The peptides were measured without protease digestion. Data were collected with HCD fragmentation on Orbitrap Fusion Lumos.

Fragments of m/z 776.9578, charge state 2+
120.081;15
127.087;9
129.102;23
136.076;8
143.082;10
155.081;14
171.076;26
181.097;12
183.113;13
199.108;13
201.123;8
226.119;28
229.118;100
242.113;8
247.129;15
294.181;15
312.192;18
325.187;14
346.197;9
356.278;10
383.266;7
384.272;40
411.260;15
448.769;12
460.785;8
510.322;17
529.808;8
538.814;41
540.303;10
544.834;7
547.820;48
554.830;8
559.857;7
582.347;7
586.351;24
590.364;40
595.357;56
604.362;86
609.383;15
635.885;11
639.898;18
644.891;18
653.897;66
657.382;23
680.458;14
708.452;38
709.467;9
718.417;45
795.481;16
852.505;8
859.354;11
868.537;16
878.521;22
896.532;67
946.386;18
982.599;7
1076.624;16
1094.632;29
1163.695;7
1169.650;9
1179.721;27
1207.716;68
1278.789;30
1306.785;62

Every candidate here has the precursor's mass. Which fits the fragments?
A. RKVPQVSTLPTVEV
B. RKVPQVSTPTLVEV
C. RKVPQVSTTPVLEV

Choose B, RKVPQVSTPTLVEV.

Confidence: near certain, 99%
Labelled peaks: internal TP-H2O 181.097 | internal TP 199.108 | internal PQ 226.119 | y2-H2O 229.118 | y2 247.129 | internal PTL-H2O 294.181 | internal PTL 312.192 | internal VPQ 325.187 | y3 346.197 | a3 356.278 | b3 384.272 | internal PTLV 411.260 | b8^2 448.769 | b10-H2O^2 538.814 | internal PTLVE 540.303 | b10^2 547.820 | b11-H2O^2 595.357 | b11^2 604.362 | b5 609.383 | b12-H2O^2 644.891 | b12^2 653.897 | y6 657.382 | a6 680.458 | b6 708.452 | b13^2 718.417 | b7 795.481 | a8 868.537 | b8-H2O 878.521 | b8 896.532 | b10-H2O 1076.624 | b10 1094.632 | y11 1169.650 | a11 1179.721 | b11 1207.716 | a12 1278.789 | b12 1306.785